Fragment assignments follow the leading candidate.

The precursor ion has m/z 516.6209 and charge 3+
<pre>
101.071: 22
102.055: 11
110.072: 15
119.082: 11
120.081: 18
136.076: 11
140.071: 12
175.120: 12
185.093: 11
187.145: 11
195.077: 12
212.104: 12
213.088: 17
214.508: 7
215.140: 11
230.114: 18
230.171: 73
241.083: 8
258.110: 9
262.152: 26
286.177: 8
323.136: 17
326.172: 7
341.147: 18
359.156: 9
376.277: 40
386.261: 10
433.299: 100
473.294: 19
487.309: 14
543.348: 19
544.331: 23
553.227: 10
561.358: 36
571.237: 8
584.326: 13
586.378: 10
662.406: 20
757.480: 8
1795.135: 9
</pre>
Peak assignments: {"y1 +K(+229.16)": 376.277, "y2 +G": 433.299, "y3 +Q": 561.358, "y4 +T": 662.406, "b3 +ETQ": 359.156, "y3-H2O": 543.348, "y3-NH3": 544.331, "y5-H2O": 757.480, "b2-H2O": 213.088, "b3-H2O": 341.147, "b5-H2O": 571.237, "a1": 102.055, "internal TL-CO": 187.145, "internal TQ-H2O": 212.104, "internal TL": 215.140, "internal TQ": 230.114, "internal QE": 258.110, "internal TLA": 286.177, "immonium Q": 101.071, "intact tag": 230.171}
Putative peptide: ETQETLALTQGK(+229.16)
Probability: 0.90
Close rivals: -
Modifications: a TMT 6/10/11-plex tag on K12; Chemical formula: C63[13C]4H115N16[15N]O24; Theoretical neutral mass: 1546.8405 Da; Mass error: +0.2 ppm; Intensity explained: 65%; Backbone bonds with an ion: 5 of 11; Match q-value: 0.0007; Source protein: Liprin-alpha-1 (PPFIA1, Q13136); Position in protein: 56-67; Measured neutral mass: 1546.841 Da

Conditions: Species of origin: Homo sapiens. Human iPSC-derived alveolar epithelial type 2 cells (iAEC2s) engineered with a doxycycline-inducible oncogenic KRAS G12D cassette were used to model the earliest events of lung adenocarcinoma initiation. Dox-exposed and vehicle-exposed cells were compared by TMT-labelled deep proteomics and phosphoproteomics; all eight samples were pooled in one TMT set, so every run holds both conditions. Conditions of this sample: strain: iPSC line with NKX2-1 GFP and SFTPC tdTomato reporters; material: iPSC-derived alveolar epithelial type 2 cells; genotype: doxycycline-inducible KRAS G12D in AAVS1; extract: whole proteome; tmt mix: doxycycline vs vehicle. Protein digestion was performed with trypsin. Data were collected on Q Exactive HF-X. Multiply charged fragments may be listed at their singly charged m/z, since the data were charge-deconvoluted.